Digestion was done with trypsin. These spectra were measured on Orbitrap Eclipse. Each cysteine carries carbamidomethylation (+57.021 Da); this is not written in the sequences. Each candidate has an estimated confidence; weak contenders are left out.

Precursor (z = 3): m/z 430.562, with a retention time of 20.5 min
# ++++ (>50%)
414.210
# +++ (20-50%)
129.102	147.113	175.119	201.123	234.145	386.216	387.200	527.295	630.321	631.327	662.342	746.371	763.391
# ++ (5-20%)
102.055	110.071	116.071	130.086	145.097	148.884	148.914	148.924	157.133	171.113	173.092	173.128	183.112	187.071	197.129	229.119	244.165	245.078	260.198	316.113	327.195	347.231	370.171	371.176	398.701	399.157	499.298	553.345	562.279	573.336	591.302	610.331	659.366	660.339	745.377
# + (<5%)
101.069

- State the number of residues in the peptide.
  It has 12 residues.

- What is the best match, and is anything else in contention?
  RAGELTADEISK (0.99)

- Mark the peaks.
  414.210 b4, 746.371 y7-NH3, 527.295 b5, 147.113 y1, 129.102 y1-H2O, 234.145 y2, 386.216 a4, 662.342 y6, 201.123 int IS, 763.391 y7, 173.128 int IS-CO, 499.298 a5, 591.302 y5, 245.078 int DE, 347.231 y3, 316.113 int ADE, 130.086 y1-NH3, 610.331 b6-H2O, 187.071 int GE, 145.097 int TA-CO, 745.377 y7-H2O, 398.701 b8-H2O²⁺, 183.112 int IS-H2O, 173.092 int TA, 102.055 imm(E)

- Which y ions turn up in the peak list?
  y1, y2, y3, y5, y6 and y7.

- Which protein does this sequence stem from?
  Ribosomal protein RPS18 (RPS18, A0A125YQU0), residues 57 to 68.

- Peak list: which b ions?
  b4 and b5.

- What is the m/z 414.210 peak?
  The identity of the m/z 414.210 peak is b4: the first 4 residues (RAGE), charge 1+.